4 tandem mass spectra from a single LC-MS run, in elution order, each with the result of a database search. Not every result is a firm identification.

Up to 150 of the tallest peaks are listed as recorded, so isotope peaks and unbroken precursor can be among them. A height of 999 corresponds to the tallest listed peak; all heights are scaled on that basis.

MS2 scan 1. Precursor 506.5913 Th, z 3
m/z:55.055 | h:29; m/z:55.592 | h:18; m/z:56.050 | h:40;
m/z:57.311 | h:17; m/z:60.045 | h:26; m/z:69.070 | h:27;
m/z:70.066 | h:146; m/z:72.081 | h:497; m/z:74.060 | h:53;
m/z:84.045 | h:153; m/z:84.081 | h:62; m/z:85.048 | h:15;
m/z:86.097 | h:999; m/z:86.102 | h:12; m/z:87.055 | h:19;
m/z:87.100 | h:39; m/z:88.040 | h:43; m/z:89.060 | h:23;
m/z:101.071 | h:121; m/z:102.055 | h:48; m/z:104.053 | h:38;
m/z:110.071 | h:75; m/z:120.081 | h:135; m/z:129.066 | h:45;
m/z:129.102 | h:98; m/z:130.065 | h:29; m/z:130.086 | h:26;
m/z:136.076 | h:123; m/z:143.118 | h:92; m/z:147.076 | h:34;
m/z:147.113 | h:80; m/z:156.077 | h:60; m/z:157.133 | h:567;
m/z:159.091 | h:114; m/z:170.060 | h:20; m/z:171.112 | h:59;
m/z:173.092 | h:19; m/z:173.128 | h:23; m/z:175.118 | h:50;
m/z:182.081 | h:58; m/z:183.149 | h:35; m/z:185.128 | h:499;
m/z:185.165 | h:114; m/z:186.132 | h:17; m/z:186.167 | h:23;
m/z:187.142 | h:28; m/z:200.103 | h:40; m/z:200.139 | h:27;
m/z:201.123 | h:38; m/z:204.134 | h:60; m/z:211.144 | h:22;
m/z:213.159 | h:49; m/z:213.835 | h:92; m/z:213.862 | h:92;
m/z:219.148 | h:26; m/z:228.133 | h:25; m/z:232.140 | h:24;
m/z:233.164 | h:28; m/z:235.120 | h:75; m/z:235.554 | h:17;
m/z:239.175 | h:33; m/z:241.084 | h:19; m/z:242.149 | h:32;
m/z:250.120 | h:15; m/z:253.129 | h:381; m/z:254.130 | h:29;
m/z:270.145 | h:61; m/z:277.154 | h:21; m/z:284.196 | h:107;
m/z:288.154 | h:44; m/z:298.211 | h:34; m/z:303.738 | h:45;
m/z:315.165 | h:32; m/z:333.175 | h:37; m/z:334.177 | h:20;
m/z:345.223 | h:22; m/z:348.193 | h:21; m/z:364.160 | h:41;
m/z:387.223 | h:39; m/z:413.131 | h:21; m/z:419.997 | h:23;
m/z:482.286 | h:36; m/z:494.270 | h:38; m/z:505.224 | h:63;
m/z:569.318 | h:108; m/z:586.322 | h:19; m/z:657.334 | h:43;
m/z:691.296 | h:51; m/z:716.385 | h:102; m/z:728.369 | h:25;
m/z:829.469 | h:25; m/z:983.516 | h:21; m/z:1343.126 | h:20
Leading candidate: SSIVIAGAQWGDEGK
Conf.: probable, 90%
Modified residues: none | Molecular formula: C66H104N18O23 | Share of listed intensity explained: 41% | Cleavages seen: 6 of 14
Labelled peaks: 60.045 = a1 | 72.081 = V immonium | 74.060 = y1(2+) | 84.045 = E-H2O immonium | 84.081 = K-NH3 immonium | 85.048 = E-H2O immonium iso1 | 86.097 = L/I immonium | 87.100 = L/I immonium iso1 | 88.040 = D immonium | 101.071 = Q immonium | 102.055 = E immonium | 129.102 = y1-H2O | 130.086 = y1-NH3 | 147.076 = a2 | 147.113 = y1 | 159.091 = W immonium | 200.103 = int(AGA) | 204.134 = y2 | 242.149 = int(IAG) | 270.145 = b3-H2O | 284.196 = int(VIA) | 288.154 = b3 | 315.165 = y3-H2O | 333.175 = y3 | 387.223 = b4 | 691.296 = y6

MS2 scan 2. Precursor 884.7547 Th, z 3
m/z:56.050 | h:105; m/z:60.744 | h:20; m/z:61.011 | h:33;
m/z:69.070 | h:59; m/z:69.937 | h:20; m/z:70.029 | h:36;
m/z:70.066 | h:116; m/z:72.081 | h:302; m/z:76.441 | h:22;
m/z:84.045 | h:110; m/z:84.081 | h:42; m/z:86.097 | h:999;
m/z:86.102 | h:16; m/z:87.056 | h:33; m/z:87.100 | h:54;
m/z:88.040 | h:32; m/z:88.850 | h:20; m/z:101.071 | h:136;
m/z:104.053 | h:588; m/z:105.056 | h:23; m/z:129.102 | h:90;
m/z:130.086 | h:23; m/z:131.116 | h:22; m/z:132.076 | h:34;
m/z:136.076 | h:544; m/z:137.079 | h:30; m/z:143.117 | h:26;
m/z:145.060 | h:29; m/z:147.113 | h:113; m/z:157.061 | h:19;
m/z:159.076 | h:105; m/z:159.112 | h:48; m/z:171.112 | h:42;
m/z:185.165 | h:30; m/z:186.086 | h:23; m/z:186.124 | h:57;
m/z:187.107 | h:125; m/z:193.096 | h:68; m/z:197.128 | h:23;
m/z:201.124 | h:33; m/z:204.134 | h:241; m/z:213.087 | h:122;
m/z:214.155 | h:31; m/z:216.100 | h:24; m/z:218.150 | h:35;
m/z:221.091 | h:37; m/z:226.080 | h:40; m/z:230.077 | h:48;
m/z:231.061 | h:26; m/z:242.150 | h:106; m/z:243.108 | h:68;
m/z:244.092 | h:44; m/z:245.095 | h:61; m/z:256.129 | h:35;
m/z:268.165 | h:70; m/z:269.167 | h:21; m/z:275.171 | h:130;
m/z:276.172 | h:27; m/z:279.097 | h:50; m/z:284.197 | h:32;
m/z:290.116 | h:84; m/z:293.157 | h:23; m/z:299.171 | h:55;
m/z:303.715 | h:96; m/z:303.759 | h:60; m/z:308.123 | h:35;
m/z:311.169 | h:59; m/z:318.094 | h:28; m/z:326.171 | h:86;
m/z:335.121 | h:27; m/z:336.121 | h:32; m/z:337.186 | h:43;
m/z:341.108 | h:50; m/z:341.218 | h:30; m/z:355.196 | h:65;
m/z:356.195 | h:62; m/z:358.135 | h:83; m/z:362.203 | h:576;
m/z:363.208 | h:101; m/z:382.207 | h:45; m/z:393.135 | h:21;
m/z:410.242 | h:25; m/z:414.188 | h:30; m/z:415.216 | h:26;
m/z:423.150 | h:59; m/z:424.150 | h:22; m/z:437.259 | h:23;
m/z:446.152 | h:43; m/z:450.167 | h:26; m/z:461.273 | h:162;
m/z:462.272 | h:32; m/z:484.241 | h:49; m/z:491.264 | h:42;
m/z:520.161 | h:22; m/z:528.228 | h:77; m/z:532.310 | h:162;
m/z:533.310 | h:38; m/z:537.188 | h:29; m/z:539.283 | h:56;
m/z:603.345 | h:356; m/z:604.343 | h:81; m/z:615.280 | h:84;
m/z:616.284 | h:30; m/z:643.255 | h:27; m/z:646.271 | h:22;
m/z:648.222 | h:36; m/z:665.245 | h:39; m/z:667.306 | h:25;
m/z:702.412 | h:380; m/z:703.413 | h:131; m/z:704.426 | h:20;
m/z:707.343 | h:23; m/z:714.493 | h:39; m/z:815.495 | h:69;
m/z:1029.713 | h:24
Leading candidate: TGMPDLSDDQISGYDNQIVAAVSAGK
Conf.: probable, 90%
Modified residues: none | Molecular formula: C111H178N30O43S | Share of listed intensity explained: 80% | Cleavages seen: 12 of 25
Labelled peaks: 70.066 = P immonium | 72.081 = V immonium | 84.045 = Q-NH3 immonium | 84.081 = K-NH3 immonium | 86.097 = L/I immonium | 87.056 = N immonium | 87.100 = L/I immonium iso1 | 88.040 = D immonium | 101.071 = Q immonium | 104.053 = M immonium | 105.056 = M immonium iso1 | 129.102 = y1-H2O | 130.086 = y1-NH3 | 136.076 = Y immonium | 137.079 = Y immonium iso1 | 143.117 = int(VA-CO) | 145.060 = int(SG) | 147.113 = y1 | 159.076 = b2 | 171.112 = int(VA) | 186.124 = y2-H2O | 187.107 = y2-NH3 | 193.096 = int(GY-CO) | 201.124 = int(LS) | 204.134 = y2 | 213.087 = int(PD) | 214.155 = int(QI-CO) | 216.100 = int(SAG) | 221.091 = int(GY) | 230.077 = int(DN) | 231.061 = int(DD) | 242.150 = int(QI) | 243.108 = int(NQ) | 244.092 = int(DQ) | 275.171 = y3 | 276.172 = y3 iso1 | 279.097 = int(YD) | 284.197 = int(IVA) | 290.116 = b3 | 308.123 = int(SGY) | 318.094 = int(SDD) | 326.171 = int(PDL) | 336.121 = int(GYD) | 341.218 = int(QIV) | 356.195 = int(NQI) | 358.135 = int(DNQ) | 362.203 = y4 | 363.208 = y4 iso1 | 423.150 = int(SGYD) | 424.150 = int(SGYD) iso1 | 446.152 = int(SDDQ) | 461.273 = y5 | 528.228 = int(PDLSD) | 532.310 = y6 | 533.310 = y6 iso1 | 603.345 = y7 | 604.343 = y7 iso1 | 615.280 = b6 | 616.284 = b6 iso1 | 643.255 = int(PDLSDD) | 702.412 = y8 | 703.413 = y8 iso1 | 815.495 = y9

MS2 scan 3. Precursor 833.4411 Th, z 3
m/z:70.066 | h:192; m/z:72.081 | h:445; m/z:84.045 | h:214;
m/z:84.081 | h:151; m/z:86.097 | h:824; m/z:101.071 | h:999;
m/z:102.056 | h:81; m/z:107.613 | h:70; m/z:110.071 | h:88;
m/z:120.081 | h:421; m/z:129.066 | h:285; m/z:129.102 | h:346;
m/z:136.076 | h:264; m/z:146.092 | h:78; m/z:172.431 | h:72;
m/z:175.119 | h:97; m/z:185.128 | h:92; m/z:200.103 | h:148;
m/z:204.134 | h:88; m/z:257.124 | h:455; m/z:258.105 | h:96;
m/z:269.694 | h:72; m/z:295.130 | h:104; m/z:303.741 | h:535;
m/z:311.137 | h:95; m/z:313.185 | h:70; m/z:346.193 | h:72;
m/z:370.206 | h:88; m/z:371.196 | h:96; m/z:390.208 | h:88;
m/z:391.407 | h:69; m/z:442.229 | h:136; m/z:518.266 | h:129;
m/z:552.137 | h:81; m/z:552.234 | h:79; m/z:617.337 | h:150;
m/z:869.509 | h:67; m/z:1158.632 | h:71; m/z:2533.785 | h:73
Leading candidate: GAQLEQAIADLKDGQVLMVQNTR
Conf.: probable, 90%
Modified residues: none | Molecular formula: C105H180N32O36S | Share of listed intensity explained: 60% | Cleavages seen: 7 of 22
Labelled peaks: 72.081 = V immonium | 84.045 = E-H2O immonium | 84.081 = K-NH3 immonium | 86.097 = L/I immonium | 101.071 = a2 | 102.056 = E immonium | 129.066 = b2 | 175.119 = y1 | 185.128 = int(AI) | 200.103 = int(AQ) | 257.124 = b3 | 258.105 = int(EQ) | 313.185 = int(AQL) | 370.206 = b4 | 390.208 = y3 | 442.229 = int(AQLE) | 518.266 = y4 | 617.337 = y5

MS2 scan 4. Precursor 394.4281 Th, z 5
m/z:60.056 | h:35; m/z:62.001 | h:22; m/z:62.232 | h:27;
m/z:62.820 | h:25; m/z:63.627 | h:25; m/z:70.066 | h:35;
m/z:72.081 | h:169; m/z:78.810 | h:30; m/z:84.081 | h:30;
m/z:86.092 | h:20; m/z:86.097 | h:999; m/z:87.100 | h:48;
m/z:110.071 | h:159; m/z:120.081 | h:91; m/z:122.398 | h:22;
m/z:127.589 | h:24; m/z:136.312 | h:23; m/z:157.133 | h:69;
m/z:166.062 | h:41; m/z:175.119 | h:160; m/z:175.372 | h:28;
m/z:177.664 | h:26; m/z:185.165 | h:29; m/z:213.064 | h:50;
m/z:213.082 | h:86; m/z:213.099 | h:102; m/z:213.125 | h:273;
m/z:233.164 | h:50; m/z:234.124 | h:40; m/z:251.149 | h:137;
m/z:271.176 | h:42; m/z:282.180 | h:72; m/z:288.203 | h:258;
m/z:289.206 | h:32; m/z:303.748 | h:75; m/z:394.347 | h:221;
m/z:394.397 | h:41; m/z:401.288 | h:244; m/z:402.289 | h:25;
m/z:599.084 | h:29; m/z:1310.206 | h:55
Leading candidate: LHGIRPETGGHAEVLLLR
Conf.: uncertain, 60%
Labelled peaks: 70.066 = P immonium | 72.081 = V immonium | 86.097 = L/I immonium | 87.100 = L/I immonium iso1 | 110.071 = H immonium | 175.119 = y1 | 251.149 = b2 | 271.176 = y2-NH3 | 288.203 = y2 | 289.206 = y2 iso1 | 401.288 = y3 | 402.289 = y3 iso1

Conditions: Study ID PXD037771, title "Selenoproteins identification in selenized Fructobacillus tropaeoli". Derived from Fructobacillus tropaeoli. The study examines how the lactic acid bacterium Fructobacillus tropaeoli CRL 2034 makes selenoproteins. Cells were grown with 0 or 5 ppm selenium, and their cell-free extracts were separated by size-exclusion chromatography with selenium detection by ICP-MS. The main selenium peak was then digested and analysed by shotgun proteomics. Experimental condition: strain: CRL 2034; material: cell-free extract; medium: MRSf; time: 24 h growth; extract: size-exclusion chromatography selenium peak fraction, trypsin digest. Peptides were generated by digestion with trypsin. Instrument = Q Exactive HF; fragmentation = HCD.